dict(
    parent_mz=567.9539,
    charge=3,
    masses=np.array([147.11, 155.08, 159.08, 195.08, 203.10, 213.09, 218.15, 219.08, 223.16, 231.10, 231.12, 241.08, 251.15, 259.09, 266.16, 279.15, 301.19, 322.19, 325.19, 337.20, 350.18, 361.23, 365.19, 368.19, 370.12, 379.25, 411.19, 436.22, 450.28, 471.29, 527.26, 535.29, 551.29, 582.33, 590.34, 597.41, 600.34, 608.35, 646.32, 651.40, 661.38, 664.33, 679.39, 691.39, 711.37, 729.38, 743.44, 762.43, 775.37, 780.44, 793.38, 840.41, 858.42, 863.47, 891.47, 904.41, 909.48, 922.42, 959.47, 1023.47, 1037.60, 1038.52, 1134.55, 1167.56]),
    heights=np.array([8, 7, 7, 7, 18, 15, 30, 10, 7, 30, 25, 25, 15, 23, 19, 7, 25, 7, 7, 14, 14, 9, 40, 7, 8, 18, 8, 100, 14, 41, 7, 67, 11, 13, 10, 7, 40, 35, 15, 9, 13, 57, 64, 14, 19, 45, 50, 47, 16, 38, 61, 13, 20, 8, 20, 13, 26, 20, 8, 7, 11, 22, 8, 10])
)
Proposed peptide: KHLASAATEEEVAM[Oxidation]AK (confident, 99%)
Calculated mass: 1700.8403 Da; Error: -0.3 ppm; Share of listed intensity explained: 81%; Species: Caenorhabditis elegans; Neutral mass: 1700.840 Da; Order not fixed by the main ion series: K1-H2, S5-A6
Peak labels: 436.22 y4, 535.29 y5, 679.39 b7, 793.38 y7, 664.33 y6, 762.43 b8-H2O, 729.38 y7-CH4SO, 471.29 y5-CH4SO, 600.34 y6-CH4SO, 365.19 y3, 780.44 b8, 608.35 b6, 218.15 y2, 231.10 internal TE, 909.48 b9, 241.08 internal EE-H2O, 301.19 y3-CH4SO, 259.09 internal EE, 1038.52 b10, 891.47 b9-H2O, 922.42 y8, 858.42 y8-CH4SO, 266.16 b2, 379.25 b3, 203.10 internal TE-CO, 775.37 y7-H2O, 213.09 internal TE-H2O, 251.15 internal HL, 646.32 y6-H2O, 450.28 b4, 904.41 y8-H2O, 661.38 b7-H2O, 219.08 internal AM[Oxidation], 590.34 b6-H2O, 1167.56 b11, 361.23 b3-H2O, 651.40 a7, 147.11 y1, 959.47 y9-CH4SO, 223.16 internal HL-CO, 159.08 internal AS, 1023.47 y9, 322.19 internal HLA

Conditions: Sample origin: Caenorhabditis elegans. Sample conditions: strain: syp-4::ha(ie29); gfp::cosa-1(meIs8); genotype: HA-tagged SYP-4, GFP-tagged COSA-1; material: meiotic nuclei from germline; time: young adult (48 hours after L1); medium: peptone-enriched nematode growth medium with E. coli OP50; treatment: bait: anti-HA antibody (SYP-4::HA); extract: anti-HA immunoprecipitation, in-gel digestion. Proteins were digested with chymotrypsin.